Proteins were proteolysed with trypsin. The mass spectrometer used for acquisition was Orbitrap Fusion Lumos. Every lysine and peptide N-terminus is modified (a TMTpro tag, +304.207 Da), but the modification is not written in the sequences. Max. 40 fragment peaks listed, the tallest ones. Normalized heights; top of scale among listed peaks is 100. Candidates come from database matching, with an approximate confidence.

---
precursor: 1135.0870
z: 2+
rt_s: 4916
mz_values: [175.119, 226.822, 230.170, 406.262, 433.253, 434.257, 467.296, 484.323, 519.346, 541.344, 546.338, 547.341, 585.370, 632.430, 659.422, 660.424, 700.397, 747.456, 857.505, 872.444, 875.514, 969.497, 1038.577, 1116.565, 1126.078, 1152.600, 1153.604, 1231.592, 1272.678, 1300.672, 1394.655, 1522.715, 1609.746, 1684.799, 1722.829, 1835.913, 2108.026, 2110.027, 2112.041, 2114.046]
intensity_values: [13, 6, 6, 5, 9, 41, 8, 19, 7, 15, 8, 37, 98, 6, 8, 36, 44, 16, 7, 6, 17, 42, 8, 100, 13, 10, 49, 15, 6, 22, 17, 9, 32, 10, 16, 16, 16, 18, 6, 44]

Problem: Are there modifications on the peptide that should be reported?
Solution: No.

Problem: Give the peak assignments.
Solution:
- y1, 175.119
- y4, 484.323
- y5, 585.370
- y6, 700.397
- y8, 872.444
- y9, 969.497
- y10, 1116.565
- y11, 1231.592
- y12, 1394.655
- y13, 1522.715
- y14, 1609.746
- y15, 1722.829
- y16, 1835.913
- b1, 434.257
- b2, 547.341
- b3, 660.424
- b4, 747.456
- b5, 875.514
- b6, 1038.577
- b7, 1153.604
- b8, 1300.672
- b12, 1684.799
- y4-NH3, 467.296
- b5-H2O, 857.505
- a1, 406.262
- a2, 519.346
- a3, 632.430
- a8, 1272.678
- precursor-H2O(2+), 1126.078

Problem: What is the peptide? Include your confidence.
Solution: ELLSQYDFPGDDTPIVR (secure, 99%)

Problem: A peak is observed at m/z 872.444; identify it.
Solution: The peak at m/z 872.444 comes from y8, that is, the last 8 residues (GDDTPIVR), charge 1+.

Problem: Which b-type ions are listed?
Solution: b1, b2, b3, b4, b5, b6, b7, b8 and b12.

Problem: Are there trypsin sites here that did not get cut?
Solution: No site was missed.

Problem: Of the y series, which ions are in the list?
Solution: y1, y4, y5, y6, y8, y9, y10, y11, y12, y13, y14, y15 and y16.